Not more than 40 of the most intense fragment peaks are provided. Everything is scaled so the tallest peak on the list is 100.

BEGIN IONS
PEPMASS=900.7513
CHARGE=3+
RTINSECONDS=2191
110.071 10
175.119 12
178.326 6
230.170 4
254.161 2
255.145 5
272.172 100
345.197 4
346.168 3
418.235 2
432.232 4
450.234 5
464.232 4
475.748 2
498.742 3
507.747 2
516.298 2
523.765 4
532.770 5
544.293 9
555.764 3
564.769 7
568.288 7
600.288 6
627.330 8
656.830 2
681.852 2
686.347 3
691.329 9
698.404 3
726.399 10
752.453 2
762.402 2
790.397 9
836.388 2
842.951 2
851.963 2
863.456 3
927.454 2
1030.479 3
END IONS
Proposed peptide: [+229.1629]-DAQM[+15.9949]VHSNALNEDTQDELGDPR (confidence 99%)
Mods: a TMT 6/10/11-plex tag on the N-terminus and oxidation on M4; Precursor error: +0.9 ppm; Share of listed intensity explained: 81%; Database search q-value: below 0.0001; Source protein: Alpha-2-macroglobulin receptor-associated protein (Lrpap1, P55302); Species: Mus musculus
Interpreted peaks:
immonium H 110.071
y1 175.119
intact tag 230.170
y2-H2O 254.161
y2-NH3 255.145
y2 272.172
b1 345.197
b6 2+ 464.232
b7-H2O 2+ 498.742
b7 2+ 507.747
a3 516.298
b3 544.293
b8-H2O 2+ 555.764
b8 2+ 564.769
b9 2+ 600.288
b4-CH4SO 627.330
b10 2+ 656.830
y6 686.347
b4 691.329
b5-CH4SO 726.399
a5 762.402
b5 790.397
b6-CH4SO 863.456
b6 927.454
y9 1030.479

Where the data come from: The analysed material came from Mus musculus. Sample details: strain: C57BL/6J; material: quadriceps muscle; extract: TiO2 phosphopeptide enrichment (acetyl-lysine flow-through); sex: male; mixed groups: young, aged, aged + Corylin, pooled reference. Digestion was done with trypsin. Instrument = Orbitrap Fusion Lumos.